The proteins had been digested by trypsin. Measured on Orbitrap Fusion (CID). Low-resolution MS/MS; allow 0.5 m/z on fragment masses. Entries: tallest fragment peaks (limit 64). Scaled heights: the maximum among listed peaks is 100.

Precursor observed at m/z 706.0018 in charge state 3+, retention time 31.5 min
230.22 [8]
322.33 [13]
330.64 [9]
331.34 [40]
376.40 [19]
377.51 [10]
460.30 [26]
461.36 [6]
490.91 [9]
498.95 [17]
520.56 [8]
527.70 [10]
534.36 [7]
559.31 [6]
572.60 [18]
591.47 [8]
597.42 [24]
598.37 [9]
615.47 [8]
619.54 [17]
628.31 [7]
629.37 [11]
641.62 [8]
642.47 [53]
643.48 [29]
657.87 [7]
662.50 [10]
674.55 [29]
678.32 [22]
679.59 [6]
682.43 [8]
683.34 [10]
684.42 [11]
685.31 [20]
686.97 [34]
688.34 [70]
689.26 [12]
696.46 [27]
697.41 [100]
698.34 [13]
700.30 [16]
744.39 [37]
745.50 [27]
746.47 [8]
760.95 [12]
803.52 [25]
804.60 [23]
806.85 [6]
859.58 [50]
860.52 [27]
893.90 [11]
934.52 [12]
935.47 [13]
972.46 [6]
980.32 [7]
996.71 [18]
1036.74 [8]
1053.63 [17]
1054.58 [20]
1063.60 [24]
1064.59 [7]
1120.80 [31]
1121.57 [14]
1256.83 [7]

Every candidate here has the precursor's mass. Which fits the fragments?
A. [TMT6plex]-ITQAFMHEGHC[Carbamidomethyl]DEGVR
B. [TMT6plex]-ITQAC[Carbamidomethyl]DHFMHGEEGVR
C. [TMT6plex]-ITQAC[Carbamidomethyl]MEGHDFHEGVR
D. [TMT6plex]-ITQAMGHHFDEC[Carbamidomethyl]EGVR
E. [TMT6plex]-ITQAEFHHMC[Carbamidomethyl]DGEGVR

Answer: C
Matched b and y ions: 7 for A, 7 for B, 20 for C, 7 for D and 8 for E.

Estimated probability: 99%
Peak annotations: 331.34 -> y3, 460.30 -> y4, 597.42 -> y5, 744.39 -> y6, 859.58 -> y7, 996.71 -> y8, 498.95 -> y8^2, 1053.63 -> y9, 527.70 -> y9^2, 572.60 -> b3, 803.52 -> b5, 934.52 -> b6, 1063.60 -> b7, 1120.80 -> b8, 629.37 -> b9^2, 686.97 -> b10^2, 893.90 -> b13^2, 700.30 -> precursor-18^3, 461.36 -> y4 isotope, 598.37 -> y5 isotope, 860.52 -> y7 isotope, 1064.59 -> b7 isotope